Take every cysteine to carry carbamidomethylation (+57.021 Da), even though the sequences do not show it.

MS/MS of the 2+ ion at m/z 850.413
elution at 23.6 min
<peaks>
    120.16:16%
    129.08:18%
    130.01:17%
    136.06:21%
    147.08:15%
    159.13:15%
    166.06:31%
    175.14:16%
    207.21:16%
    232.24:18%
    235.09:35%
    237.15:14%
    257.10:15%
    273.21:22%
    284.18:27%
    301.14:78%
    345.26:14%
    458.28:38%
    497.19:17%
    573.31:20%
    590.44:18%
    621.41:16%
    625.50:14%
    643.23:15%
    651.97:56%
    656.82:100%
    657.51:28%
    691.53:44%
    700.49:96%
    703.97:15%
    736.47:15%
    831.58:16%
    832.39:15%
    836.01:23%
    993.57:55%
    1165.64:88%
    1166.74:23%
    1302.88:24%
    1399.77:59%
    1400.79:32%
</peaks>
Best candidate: YHPHGDSAVYDAIVR
How sure: 0.99
Lower-ranked matches: nothing close
PTMs: none
Formula: C76H110N22O23
Calculated mass: 1698.8114 Da
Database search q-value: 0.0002
Protein match: DNA gyrase subunit A (gyrA, P57277)
Order not fixed by the main ion series: Y1-H2, G5-D6, S7-V9, I13-V14
Interpreted peaks:
y1: 175.14
y4: 458.28
y5: 573.31
y6: 736.47
y9: 993.57
y9²⁺: 497.19
y11: 1165.64
y12: 1302.88
y12²⁺: 651.97
y13: 1399.77
y13²⁺: 700.49
b2: 301.14
b12²⁺: 657.51
y2-NH3: 257.10
y13-H2O²⁺: 691.53
b2-NH3: 284.18
a2: 273.21
y11+i: 1166.74
y13+i: 1400.79

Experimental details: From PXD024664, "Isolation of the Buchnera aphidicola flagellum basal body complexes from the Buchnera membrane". Sample organism: Buchnera aphidicola str. APS (Acyrthosiphon pisum). Recorded for this sample: strain: APS (symbiont of Acyrthosiphon pisum); material: Buchnera cells isolated from pea aphids; host: Acyrthosiphon pisum line LSR1, 4th instar. Protein cleavage by trypsin. Instrument = Orbitrap Fusion. Fragment masses are of low resolution, good to about 0.5 m/z.